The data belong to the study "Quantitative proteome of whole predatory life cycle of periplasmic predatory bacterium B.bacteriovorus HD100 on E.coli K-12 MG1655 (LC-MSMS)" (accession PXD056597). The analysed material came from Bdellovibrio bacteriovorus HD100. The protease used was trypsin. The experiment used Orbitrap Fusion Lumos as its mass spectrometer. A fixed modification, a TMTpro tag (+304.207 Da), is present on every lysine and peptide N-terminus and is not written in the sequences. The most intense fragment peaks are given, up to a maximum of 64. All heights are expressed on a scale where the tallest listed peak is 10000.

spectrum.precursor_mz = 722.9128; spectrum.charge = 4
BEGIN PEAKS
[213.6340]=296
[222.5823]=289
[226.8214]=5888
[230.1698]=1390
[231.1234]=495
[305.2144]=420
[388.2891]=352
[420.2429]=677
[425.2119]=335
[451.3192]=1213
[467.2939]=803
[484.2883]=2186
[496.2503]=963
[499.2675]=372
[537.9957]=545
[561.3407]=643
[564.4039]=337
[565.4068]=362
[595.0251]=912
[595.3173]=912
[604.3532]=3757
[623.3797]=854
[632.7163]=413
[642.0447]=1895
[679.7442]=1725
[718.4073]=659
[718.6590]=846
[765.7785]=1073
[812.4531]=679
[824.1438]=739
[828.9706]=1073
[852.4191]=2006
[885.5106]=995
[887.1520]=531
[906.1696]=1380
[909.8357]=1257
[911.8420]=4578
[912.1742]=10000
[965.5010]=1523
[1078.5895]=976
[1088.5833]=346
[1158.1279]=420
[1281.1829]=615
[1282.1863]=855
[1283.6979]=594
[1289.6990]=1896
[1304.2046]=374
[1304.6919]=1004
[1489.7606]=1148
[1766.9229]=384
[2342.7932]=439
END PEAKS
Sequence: DKDKPNAEILEQVAYSR
Probability: 0.99
PTMs: only the fixed ones | Monoisotopic mass: 2887.6225 Da | Error: -0.1 ppm | Backbone bonds with an ion: 10 of 16 | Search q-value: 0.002 | Organism: Bdellovibrio bacteriovorus | Observed mass: 2887.622 Da | Stretches of unproven order: K2-D3, P5-A7, E11-Q12, Y15-R17
Fragment ions: {"intact tag": 305.2144, "b(1)": 420.2429, "y(3)": 425.2119, "b(4) 3+": 467.2939, "b(3) 2+": 484.2883, "y(4)": 496.2503, "b(7) 3+": 561.3407, "y(5)": 595.3173, "b(8) 3+": 604.3532, "b(9) 3+": 642.0447, "b(10) 3+": 679.7442, "prec-H2O 4+": 718.4073, "prec-NH3 4+": 718.6590, "y(7)": 852.4191, "y(8)": 965.5010, "y(9)": 1078.5895, "y(13)": 1489.7606}